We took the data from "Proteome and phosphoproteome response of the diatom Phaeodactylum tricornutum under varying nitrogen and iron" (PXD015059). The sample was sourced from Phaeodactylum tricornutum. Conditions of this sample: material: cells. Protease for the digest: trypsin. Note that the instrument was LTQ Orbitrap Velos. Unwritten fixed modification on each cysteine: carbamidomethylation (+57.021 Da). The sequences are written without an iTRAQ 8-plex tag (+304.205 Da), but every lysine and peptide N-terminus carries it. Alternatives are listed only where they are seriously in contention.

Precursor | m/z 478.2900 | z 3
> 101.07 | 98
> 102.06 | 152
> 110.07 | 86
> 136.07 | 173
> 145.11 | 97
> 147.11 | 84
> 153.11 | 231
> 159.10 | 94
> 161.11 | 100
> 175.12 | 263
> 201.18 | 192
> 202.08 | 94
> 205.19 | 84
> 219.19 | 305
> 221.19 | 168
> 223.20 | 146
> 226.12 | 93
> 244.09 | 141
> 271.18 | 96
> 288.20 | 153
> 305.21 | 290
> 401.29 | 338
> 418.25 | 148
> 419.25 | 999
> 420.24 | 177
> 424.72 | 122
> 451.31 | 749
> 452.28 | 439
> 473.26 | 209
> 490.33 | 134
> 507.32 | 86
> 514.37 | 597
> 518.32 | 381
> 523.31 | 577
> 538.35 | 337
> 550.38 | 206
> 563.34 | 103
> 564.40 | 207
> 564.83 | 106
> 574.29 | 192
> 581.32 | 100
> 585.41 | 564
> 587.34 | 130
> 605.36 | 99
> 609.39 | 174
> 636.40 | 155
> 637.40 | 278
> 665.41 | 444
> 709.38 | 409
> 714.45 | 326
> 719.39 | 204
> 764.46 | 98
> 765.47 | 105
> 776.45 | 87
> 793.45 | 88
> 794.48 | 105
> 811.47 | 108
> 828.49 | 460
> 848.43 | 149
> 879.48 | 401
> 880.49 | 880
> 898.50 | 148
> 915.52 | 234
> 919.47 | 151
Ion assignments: y1 +R 175.12, y2 +L 288.20, y3 +L 401.29, y4 +L 514.37, y5 +A 585.41, y6 +E 714.45, y7 +N 828.49, y8 +S 915.52, b1 +N 419.25, b2 +V 518.32, b3 +S 605.36, b4 +N 719.39, b5 +E 848.43, b6 +A 919.47, y2-NH3 271.18, y7-NH3 811.47, y8-NH3 898.50, b3-H2O 587.34, a2 490.33, imm E 102.06, whole tag 305.21
Suggested sequence: NVSNEALLLR
Probability correct: 90%
Mods: only the fixed ones
Chemical formula: C55[13C]7H109N18[15N]O19
Share of listed intensity explained: 39%
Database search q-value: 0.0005
Protein match: Phosphoinositide phospholipase C (PTTT1_LOCUS14439, A0A8J9X538)
Protein's organism: Phaeodactylum tricornutum
Observed mass: 1431.848 Da
Residues the ladder does not order: none